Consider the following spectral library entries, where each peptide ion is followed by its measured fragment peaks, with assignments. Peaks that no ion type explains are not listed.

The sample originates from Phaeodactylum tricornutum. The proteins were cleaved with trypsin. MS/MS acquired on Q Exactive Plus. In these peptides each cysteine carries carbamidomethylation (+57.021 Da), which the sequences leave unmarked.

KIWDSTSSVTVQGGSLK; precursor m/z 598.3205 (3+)
129.102 731 y1-H2O
130.086 152 y1-NH3
147.113 318 y1
159.091 206 imm W
173.128 536 int(VT-CO)
183.113 85 int(VT-H2O)
201.123 251 int(VT)
228.134 108 int(VQ)
242.186 77 b2
260.196 116 y2
302.114 88 int(WD)
330.140 65 int(QGGS)
347.228 121 y3
357.180 99 b6-H2O²⁺
404.250 139 y4
428.264 85 b3
461.271 744 y5
543.292 145 b4
571.320 240 y6-H2O
572.304 612 y6-NH3
589.330 772 y6
612.314 106 b5-H2O
630.326 100 b5
688.397 597 y7
713.361 85 b6-H2O
731.372 105 b6
789.444 999 y8
800.392 168 b7-H2O
818.404 135 b7
877.436 72 a8
887.422 340 b8-H2O
888.506 65 y9
905.432 372 b8
986.492 62 b9-H2O
1004.505 96 b9
1087.540 168 b10-H2O
Confidence: confident, 99%

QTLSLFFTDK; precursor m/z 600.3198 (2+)
84.045 155 imm Q-NH3
84.081 145 imm K-NH3
86.097 999 imm L/I
101.071 146 a1
120.081 462 imm F
129.102 215 y1-H2O
130.086 109 y1-NH3
147.113 245 y1
173.128 146 int(LS-CO)
183.112 59 int(LS-H2O)
201.123 105 int(LS)
202.118 76 a2
212.102 216 b2-H2O
213.087 59 b2-NH3
230.113 98 b2
244.128 41 y2-H2O
262.139 214 y2
267.149 61 int(FF-CO)
295.143 53 int(FF)
325.186 66 b3-H2O
345.176 43 y3-H2O
348.192 69 int(SLF)
363.187 294 y3
412.219 50 b4-H2O
413.201 83 b4-NH3
492.243 52 y4-H2O
510.256 246 y4
525.303 62 b5-H2O
591.312 163 parent-H2O²⁺
657.323 290 y5
672.370 92 b6-H2O
770.404 141 y6
819.439 42 b7-H2O
857.438 244 y7
970.523 140 y8
Confidence: confident, 99%

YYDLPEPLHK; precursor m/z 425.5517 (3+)
88.039 42 imm D
102.055 120 imm E
110.071 287 imm H
129.102 190 y1-H2O
130.086 80 y1-NH3
136.075 999 imm Y
147.112 139 y1
199.107 64 int(PE-CO)
201.122 165 int(DL-CO)
223.154 40 int(LH-CO)
227.101 75 int(PE)
229.117 44 int(DL)
247.657 29 y4²⁺
251.101 39 int(YD-CO)
251.149 83 int(LH)
266.160 92 y2-H2O
279.096 98 int(YD)
284.170 151 y2
299.137 141 a2
327.132 47 b2
348.202 47 int(PLH)
360.704 44 y6²⁺
397.254 39 y3
442.159 225 b3
476.297 35 y4-H2O
494.307 207 y4
605.340 188 y5-H2O
720.400 86 y6
Confidence: confident, 99%

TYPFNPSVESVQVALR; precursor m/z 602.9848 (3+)
136.075 417 imm Y
157.132 38 int(AL-CO)
159.112 102 int(SV-CO)
175.118 520 y1
185.127 84 int(AL)
187.107 64 int(SV)
201.122 96 int(VE-CO)
217.132 240 int(PF-CO)
229.116 70 int(VE)
237.122 999 a2
245.128 277 int(PF)
262.117 39 int(FN)
265.117 168 b2
271.175 87 y2-NH3
288.201 116 y2
344.158 94 b3-H2O
359.170 410 int(PFN)
359.236 198 y3
458.307 306 y4
543.251 64 int(PFNPS)
569.336 110 y5-NH3
586.365 471 y5
642.318 59 int(PFNPSV)
685.432 103 y6
772.463 340 y7
901.505 329 y8
1000.574 114 y9
1087.606 66 y10
1184.663 185 y11
Confidence: confident, 99%

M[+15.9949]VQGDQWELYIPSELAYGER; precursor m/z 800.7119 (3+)
167.081 41 int(PS-H2O)
175.118 279 y1
183.112 44 b2-CH4SO
183.149 95 int(IP-CO)
185.091 43 int(PS)
200.138 44 int(VQ-CO)
207.112 83 int(AY-CO)
211.143 46 int(IP)
215.138 115 int(EL-CO)
219.113 44 a2
228.133 91 int(VQ)
235.106 37 int(AY)
243.132 54 int(EL)
244.092 94 int(DQ)
314.135 34 int(PSE)
511.244 89 y9²⁺
524.245 33 y4
595.279 76 y5
675.274 81 b6
708.366 130 y6
861.352 95 b7
924.445 163 y8
990.385 207 b8
1003.477 33 y9-H2O
1021.492 999 y9
1103.482 123 b9
1134.571 100 y10
1297.661 63 y11
Confidence: confident, 99%